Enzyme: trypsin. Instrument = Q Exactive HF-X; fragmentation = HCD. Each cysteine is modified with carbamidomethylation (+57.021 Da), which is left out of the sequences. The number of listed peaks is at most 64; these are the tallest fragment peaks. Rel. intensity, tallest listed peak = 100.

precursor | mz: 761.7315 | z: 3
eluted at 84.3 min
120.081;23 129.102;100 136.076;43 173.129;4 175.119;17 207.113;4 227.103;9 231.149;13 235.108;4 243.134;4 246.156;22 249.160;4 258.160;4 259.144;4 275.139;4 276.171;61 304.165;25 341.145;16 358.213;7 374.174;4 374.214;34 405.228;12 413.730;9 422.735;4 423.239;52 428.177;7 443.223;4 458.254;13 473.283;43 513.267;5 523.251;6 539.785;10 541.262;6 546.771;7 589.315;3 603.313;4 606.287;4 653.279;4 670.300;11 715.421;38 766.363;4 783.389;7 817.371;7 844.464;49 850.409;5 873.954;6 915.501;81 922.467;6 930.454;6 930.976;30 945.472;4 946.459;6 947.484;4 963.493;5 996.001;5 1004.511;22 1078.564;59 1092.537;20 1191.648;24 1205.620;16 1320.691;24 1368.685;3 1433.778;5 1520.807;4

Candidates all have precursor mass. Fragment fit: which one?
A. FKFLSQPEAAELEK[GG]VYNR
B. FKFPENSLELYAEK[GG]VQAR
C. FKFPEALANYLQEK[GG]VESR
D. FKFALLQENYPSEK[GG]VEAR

The answer is B.

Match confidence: 99%
Annotated peaks: y1 (175.119) | y2 (246.156) | y3 (374.214) | y4 (473.283) | y5 (715.421) | y5 2+ (358.213) | y6 (844.464) | y6 2+ (422.735) | y7 (915.501) | y7 2+ (458.254) | y8 (1078.564) | y8 2+ (539.785) | y9 (1191.648) | y10 (1320.691) | y11 (1433.778) | y12 (1520.807) | y15 2+ (930.976) | y16 2+ (1004.511) | b2 (276.171) | b3 (423.239) | b7 (850.409) | b8 (963.493) | b9 (1092.537) | b9 2+ (546.771) | b10 (1205.620) | b10 2+ (603.313) | b11 (1368.685) | y6-H2O 2+ (413.730) | y15-NH3 2+ (922.467) | y16-NH3 2+ (996.001) | b2-H2O (258.160) | b2-NH3 (259.144) | b3-H2O (405.228) | b8-NH3 (946.459) | internal YA-CO (207.113) | internal PE (227.103) | internal YA (235.108) | internal LE (243.134) | internal PEN (341.145) | internal PENS (428.177) | internal AEK[GG] (443.223) | internal PENSL (541.262) | internal YAEK[GG] (606.287) | internal PENSLE (670.300) | Imm-F (120.081) | Imm-Y (136.076)